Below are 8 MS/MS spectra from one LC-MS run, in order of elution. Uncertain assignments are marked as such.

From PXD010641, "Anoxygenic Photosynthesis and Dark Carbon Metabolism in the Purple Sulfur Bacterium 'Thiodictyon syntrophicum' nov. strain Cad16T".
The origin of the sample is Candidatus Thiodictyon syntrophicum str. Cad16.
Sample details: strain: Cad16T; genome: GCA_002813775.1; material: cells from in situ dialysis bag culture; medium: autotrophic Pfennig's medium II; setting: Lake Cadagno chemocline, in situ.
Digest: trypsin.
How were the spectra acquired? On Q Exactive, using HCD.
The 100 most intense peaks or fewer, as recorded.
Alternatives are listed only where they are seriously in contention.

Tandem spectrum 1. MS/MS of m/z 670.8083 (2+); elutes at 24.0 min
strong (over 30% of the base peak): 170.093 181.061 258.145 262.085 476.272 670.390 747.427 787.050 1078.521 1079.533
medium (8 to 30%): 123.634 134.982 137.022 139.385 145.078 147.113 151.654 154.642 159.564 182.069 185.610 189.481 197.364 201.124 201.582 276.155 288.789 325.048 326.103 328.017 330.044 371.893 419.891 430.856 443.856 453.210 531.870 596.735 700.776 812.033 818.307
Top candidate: NM(ox)SDEGTLTVEK via the M+1 peak
ID confidence: 0.85
Calculated mass: 1338.5973 Da; Explained intensity: 33%; Taxon: Candidatus Thiodictyon; Order taken from the database: N1-M2, S3-E5, G6-L8, T9-V10
Fragment matches: 147.113 y1; 258.145 y2-H2O; 262.085 b2; 276.155 y2; 476.272 y4; 747.427 y7; 1078.521 y10; 1079.533 y10 13C

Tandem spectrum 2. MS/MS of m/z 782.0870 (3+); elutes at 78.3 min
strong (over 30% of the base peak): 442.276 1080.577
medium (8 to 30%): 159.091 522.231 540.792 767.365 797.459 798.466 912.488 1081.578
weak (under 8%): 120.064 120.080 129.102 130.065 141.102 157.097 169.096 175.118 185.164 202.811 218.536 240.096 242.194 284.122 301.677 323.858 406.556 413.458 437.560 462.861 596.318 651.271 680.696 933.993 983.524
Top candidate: EQNPAVQIVGVQPADGANIPGIR via the M+1 peak
ID confidence: 0.90
Calculated mass: 2342.2343 Da; Explained intensity: 74%; Taxon: Candidatus Thiodictyon; Order taken from the database: E1-Q7, I8-Q12, G16-I19, P20-I22
Fragment matches: 129.102 internal VG-CO; 141.102 internal PA-CO; 157.097 internal VG; 169.096 internal PA; 175.118 y1; 240.096 b2-H2O; 284.122 internal PAD; 442.276 y4; 522.231 b5-H2O; 540.792 y11 2+; 767.365 b7; 797.459 y8; 798.466 y8 13C; 912.488 y9; 983.524 y10; 1080.577 y11; 1081.578 y11 13C

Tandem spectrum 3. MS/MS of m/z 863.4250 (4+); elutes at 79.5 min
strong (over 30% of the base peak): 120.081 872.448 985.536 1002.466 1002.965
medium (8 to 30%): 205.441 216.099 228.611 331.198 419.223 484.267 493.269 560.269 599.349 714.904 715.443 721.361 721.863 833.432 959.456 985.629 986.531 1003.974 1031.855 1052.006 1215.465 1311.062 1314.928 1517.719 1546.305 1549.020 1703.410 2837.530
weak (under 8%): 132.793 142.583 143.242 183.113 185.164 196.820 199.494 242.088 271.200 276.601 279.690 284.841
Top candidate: TLTRDDVALFSQVSGDLNPTHTDEAYALGSGAK via the M+1 peak
ID confidence: 0.55
Alternative assignments: TLTRDDVALFSQ(deam)VSGDLNPTHTDEAYALGSGAK (0.05)
Deamidation and a 13C precursor both add about 1 Da.
Fragment matches (top candidate): 120.081 Imm-F; 216.099 internal SQ; 419.223 y5; 484.267 b9-H2O 2+; 493.269 b9 2+; 872.448 b8; 985.536 b9; 986.531 b9 13C; 1002.466 y20 2+; 1002.965 y20 2+ 13C; 1052.006 y21 2+; 1517.719 y15

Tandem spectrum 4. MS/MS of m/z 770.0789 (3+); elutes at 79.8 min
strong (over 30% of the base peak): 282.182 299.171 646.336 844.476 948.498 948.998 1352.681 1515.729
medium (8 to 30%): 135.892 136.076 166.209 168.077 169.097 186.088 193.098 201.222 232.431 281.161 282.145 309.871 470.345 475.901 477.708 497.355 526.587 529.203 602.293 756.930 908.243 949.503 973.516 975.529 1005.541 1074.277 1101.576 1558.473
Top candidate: QGLIPAIVYGGHQEPQMISLR via the M+1 peak
ID confidence: 0.90
Calculated mass: 2306.2205 Da; Explained intensity: 64%; Taxon: Candidatus Thiodictyon; Order taken from the database: Q1-G2, P5-V8, G10-H12, P15-R21
Fragment matches: 136.076 Imm-Y; 168.077 b2-H2O; 169.097 internal PA; 186.088 b2; 281.161 b3-H2O; 282.145 b3-NH3; 282.182 internal IPA; 299.171 b3; 844.476 y7; 948.498 y17 2+; 948.998 y17 2+ 13C; 949.503 y17 2+ 13C2; 973.516 y8; 1101.576 y9; 1352.681 y12; 1515.729 y13

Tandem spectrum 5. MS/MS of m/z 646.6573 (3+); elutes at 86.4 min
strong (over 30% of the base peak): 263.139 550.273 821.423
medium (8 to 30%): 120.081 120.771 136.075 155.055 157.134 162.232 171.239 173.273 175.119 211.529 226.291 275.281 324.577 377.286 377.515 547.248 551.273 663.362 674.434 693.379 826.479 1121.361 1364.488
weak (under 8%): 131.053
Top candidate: VNFDAVNQDISALGFNGR via the M+1 peak
ID confidence: 0.90
Calculated mass: 1935.9439 Da; Explained intensity: 45%; Taxon: Candidatus Thiodictyon; Order taken from the database: V1-A5, V6-I10, S11-A12, G14-G17
Fragment matches: 120.081 Imm-F; 175.119 y1; 547.248 b5; 550.273 y5; 551.273 y5 13C; 663.362 y6; 821.423 y8

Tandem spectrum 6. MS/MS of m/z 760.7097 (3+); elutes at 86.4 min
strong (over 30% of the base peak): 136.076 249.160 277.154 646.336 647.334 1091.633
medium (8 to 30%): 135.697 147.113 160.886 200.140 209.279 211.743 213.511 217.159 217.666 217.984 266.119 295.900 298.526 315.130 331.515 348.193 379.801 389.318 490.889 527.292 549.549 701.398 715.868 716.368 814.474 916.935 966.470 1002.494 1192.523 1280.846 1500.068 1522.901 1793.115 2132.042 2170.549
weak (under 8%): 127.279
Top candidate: LYAVYGGLHIAPFDDWNAEK via the M+1 peak
ID confidence: 0.85
Calculated mass: 2278.1059 Da; Explained intensity: 41%; Taxon: Candidatus Thiodictyon; Order taken from the database: L1-Y2, Y5-I10, A11-A18
Fragment matches: 136.076 Imm-Y; 147.113 y1; 249.160 a2; 277.154 b2; 315.130 internal NAE; 348.193 b3; 916.935 y16 2+; 966.470 y17 2+; 1002.494 b18 2+; 1192.523 y10

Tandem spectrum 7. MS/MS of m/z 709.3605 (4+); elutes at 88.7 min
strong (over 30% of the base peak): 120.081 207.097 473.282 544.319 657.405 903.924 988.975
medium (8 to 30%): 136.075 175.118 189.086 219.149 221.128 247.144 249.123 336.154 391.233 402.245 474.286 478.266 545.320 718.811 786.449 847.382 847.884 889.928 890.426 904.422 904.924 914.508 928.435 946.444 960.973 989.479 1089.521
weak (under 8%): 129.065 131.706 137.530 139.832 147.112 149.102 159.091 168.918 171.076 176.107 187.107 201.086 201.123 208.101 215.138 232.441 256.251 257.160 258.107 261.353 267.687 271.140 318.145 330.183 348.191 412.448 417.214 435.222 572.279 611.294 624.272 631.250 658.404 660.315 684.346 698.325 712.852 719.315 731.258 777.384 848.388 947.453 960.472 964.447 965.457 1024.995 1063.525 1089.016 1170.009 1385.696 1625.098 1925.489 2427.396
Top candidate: AAAGTHDENVDFAHISGLLGAELAAQVR via the M+1 peak
ID confidence: 0.90
Calculated mass: 2832.4155 Da; Explained intensity: 58%; Taxon: Candidatus Thiodictyon; Order taken from the database: A1-G4, T5-D7, E8-H14, I15-G17, Q26-V27
Fragment matches: 120.081 Imm-F; 129.065 internal AG; 175.118 y1; 201.086 internal AE; 201.123 internal IS; 257.160 y2-NH3; 258.107 internal GAE; 271.140 b4; 402.245 y3; 473.282 y4; 474.286 y4 13C; 544.319 y5; 545.320 y5 13C; 624.272 b7; 657.405 y6; 658.404 y6 13C; 718.811 b14 2+; 719.315 b14 2+ 13C; 786.449 y7; 847.382 b17 2+; 847.884 b17 2+ 13C; 848.388 b17 2+ 13C2; 903.924 b18 2+; 904.422 b18 2+ 13C; 904.924 b18 2+ 13C2; 914.508 y9; 960.472 b19 2+; 960.973 b19 2+ 13C; 988.975 b20 2+; 989.479 b20 2+ 13C; 1089.016 b22 2+; 1089.521 b22 2+ 13C

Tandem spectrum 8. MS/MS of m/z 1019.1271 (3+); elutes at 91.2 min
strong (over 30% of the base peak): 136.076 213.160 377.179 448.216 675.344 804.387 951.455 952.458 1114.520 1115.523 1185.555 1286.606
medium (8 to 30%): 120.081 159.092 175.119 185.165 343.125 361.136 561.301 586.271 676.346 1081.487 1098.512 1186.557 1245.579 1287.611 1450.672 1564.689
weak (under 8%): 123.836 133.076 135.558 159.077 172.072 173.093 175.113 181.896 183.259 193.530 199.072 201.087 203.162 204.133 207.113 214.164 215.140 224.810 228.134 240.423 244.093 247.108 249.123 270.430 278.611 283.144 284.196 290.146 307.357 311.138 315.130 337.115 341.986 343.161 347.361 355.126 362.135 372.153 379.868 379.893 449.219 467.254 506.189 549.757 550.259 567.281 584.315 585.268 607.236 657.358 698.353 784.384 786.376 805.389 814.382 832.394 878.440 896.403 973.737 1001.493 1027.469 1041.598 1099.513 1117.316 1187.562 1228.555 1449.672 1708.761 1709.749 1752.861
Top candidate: IVAENGAEENAFTGSDYTAYFENLASDR via the M+1 peak
ID confidence: 0.99
Calculated mass: 3053.3527 Da; Explained intensity: 83%; Taxon: Candidatus Thiodictyon; Order taken from the database: I1-V2, E4-E8, E9-N10, G14-S15
Fragment matches: 120.081 Imm-F; 136.076 Imm-Y; 159.077 internal TG; 172.072 internal NG; 173.093 internal TA; 175.119 y1; 185.165 a2; 201.087 internal AE; 213.160 b2; 214.164 b2 13C; 228.134 internal NL; 244.093 internal EN; 249.123 internal FT; 283.144 internal YF-CO; 284.196 b3; 290.146 y2; 311.138 internal YF; 315.130 internal AEN; 361.136 internal TGSD; 372.153 internal AENG; 377.179 y3; 448.216 y4; 449.219 y4 13C; 561.301 y5; 567.281 b6-NH3; 675.344 y6; 676.346 y6 13C; 784.384 b8; 786.376 y7-H2O; 804.387 y7; 805.389 y7 13C; 896.403 b9-NH3; 951.455 y8; 952.458 y8 13C; 1027.469 b10; 1081.487 b11-NH3; 1098.512 b11; 1099.513 b11 13C; 1114.520 y9; 1115.523 y9 13C; 1185.555 y10; 1186.557 y10 13C; 1187.562 y10 13C2; 1228.555 b12-NH3; 1245.579 b12; 1286.606 y11; 1287.611 y11 13C; 1449.672 y12; 1450.672 y12 13C; 1564.689 y13; 1708.761 y15